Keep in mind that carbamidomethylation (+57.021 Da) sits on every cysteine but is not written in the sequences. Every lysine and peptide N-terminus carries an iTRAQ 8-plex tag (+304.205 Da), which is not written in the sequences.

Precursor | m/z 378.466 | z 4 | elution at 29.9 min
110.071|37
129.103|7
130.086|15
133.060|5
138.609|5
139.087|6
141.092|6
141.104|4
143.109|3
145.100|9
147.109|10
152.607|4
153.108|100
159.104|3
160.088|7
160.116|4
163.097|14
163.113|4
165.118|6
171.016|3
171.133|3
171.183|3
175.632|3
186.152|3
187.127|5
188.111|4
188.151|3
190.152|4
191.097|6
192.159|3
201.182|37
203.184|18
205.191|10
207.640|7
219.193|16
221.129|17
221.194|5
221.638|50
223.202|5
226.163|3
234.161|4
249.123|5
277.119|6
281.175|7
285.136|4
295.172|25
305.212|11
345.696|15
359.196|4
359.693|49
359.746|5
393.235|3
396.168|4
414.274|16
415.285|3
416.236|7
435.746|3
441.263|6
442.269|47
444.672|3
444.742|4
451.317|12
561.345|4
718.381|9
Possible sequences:
* HFELGGDK [0.95]
Monoisotopic mass: 1509.8401 Da
Matched intensity: 39%
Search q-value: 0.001
Order not shown by the fragments: G6-D7
Assignments: {"221.638": "b1^2", "359.693": "b3^2", "442.269": "b1", "110.071": "immonium H", "295.172": "b2^2", "414.274": "a1", "451.317": "y1", "305.212": "tag ion", "718.381": "b3", "416.236": "b4^2", "444.742": "b5^2", "561.345": "a2", "435.746": "b5-H2O^2", "226.163": "y1^2"}

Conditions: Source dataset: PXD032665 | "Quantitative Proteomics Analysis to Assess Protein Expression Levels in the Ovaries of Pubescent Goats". organism=Capra hircus. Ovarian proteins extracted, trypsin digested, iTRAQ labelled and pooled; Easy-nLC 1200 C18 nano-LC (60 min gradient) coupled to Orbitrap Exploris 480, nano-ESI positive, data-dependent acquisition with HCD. Digested with trypsin.